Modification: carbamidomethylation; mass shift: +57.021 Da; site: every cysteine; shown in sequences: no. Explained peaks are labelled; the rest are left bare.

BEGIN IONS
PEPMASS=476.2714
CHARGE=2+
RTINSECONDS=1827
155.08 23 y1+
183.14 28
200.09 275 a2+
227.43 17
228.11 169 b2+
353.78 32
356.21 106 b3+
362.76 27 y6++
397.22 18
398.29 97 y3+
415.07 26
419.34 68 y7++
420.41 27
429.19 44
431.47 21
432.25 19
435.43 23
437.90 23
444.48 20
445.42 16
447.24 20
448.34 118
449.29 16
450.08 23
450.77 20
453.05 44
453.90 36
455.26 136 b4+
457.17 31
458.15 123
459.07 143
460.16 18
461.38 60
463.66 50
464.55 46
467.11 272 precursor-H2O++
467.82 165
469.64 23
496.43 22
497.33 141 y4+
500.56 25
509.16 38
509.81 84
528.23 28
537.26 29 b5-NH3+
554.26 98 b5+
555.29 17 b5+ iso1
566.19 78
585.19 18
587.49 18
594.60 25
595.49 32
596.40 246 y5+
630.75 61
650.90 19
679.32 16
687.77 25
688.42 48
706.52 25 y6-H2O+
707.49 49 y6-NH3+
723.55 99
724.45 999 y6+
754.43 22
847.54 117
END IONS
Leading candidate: NIQVVNEK[Label:13C(6)15N(2)]
Confidence: 0.99
Modifications: a heavy SILAC label on K8 | Formula: C34[13C]6H70N10[15N]2O14 | Theoretical neutral mass: 950.5276 Da | Share of listed intensity explained: 58% | Bonds covered: 6 of 7 | Precursor neutral mass: 950.528 Da

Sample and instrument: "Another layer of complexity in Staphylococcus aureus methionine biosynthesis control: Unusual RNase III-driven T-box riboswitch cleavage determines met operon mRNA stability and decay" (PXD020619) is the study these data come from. The biological source of the sample is Staphylococcus aureus subsp. aureus str. Newman. The protease used was trypsin. Fragmentation = CID. The fragment scans are low resolution (about ±0.5 m/z).